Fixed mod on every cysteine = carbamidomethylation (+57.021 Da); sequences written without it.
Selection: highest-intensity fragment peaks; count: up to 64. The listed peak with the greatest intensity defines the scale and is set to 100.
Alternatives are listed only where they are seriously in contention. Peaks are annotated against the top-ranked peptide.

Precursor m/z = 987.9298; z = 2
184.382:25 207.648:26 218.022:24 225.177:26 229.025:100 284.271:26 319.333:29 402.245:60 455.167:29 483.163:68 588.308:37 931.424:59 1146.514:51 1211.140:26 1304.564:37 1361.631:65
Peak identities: y(4) at 402.245, y(6) at 588.308, y(11) at 931.424, y(14) at 1146.514, b(5)-H2O at 483.163
Peptide: EPCGGLGGTGSAGGGGDAN(+0.98)GGLR [very likely, 90%]
Formula: C76H123N27O33S
Calculated mass: 1973.8497 Da
Precursor mass error: -2.4 ppm
Cleavages seen: 4 of 22
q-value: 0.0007
Protein match: Hyaluronan and proteoglycan link protein 4 (HAPLN4, Q86UW8)
Position in protein: 228-250
Species: Homo sapiens

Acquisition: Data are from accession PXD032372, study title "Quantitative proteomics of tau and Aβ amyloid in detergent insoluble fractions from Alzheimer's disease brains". Species of origin: Homo sapiens. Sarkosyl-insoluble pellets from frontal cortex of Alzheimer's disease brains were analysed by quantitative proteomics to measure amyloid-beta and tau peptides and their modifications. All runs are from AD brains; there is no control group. Experimental condition: material: frontal cortex; clinical group: Alzheimer's disease. Proteins were proteolysed with trypsin. Acquisition details: instrument Orbitrap Eclipse, fragmentation HCD.